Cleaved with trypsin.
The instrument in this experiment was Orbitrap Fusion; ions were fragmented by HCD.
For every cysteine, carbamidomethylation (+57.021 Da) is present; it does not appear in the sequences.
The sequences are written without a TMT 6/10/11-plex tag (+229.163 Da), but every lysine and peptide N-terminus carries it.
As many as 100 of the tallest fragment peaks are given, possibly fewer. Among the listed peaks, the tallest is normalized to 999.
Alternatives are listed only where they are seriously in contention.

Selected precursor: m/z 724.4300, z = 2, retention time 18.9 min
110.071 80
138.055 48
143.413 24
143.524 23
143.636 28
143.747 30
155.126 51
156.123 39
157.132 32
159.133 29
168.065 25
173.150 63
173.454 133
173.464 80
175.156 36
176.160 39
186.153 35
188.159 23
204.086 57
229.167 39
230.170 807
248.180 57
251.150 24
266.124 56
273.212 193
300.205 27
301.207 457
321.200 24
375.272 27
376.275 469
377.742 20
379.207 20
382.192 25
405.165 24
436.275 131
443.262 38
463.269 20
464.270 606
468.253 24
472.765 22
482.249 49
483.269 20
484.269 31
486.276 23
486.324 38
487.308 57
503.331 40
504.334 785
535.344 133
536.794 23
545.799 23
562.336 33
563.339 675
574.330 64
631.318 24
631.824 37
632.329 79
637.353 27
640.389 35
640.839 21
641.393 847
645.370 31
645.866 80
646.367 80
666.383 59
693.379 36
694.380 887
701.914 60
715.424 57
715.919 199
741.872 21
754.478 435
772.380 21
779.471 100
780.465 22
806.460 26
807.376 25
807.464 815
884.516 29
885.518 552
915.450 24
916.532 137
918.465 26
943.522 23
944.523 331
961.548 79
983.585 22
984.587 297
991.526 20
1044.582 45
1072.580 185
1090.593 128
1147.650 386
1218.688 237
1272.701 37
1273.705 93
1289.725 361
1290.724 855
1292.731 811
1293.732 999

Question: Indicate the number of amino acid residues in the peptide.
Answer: Its length is 8 residues.

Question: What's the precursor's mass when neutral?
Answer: It comes to 1446.845 Da, via (m/z − 1.00728) × 2.

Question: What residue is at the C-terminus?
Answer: Residue: lysine (K).

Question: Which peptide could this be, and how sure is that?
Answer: AYVMLHQK (very strong)

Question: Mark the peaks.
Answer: 110.071: imm(H) | 230.170: tag ion | 251.150: int LH | 266.124: int HQ | 273.212: a1 | 301.207: b1 | 376.275: y1 | 377.742: y4++ | 379.207: int LHQ | 382.192: int MLH | 436.275: a2 | 443.262: y5++ | 464.270: b2 | 472.765: b6++ | 486.324: y2-H2O | 487.308: y2-NH3 | 504.334: y2 | 535.344: a3 | 536.794: b7++ | 563.339: b3 | 574.330: y7++ | 641.393: y3 | 666.383: a4 | 694.380: b4 | 715.424: prec-H2O++ | 715.919: prec-NH3++ | 754.478: y4 | 779.471: a5 | 807.464: b5 | 885.518: y5 | 916.532: a6 | 944.523: b6 | 984.587: y6 | 1044.582: a7 | 1072.580: b7 | 1147.650: y7

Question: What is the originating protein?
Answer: Zona pellucida-binding protein 1 (ZPBP, Q9BS86), residues 72 to 79.

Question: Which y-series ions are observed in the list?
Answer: y1, y2, y3, y4, y5, y6 and y7.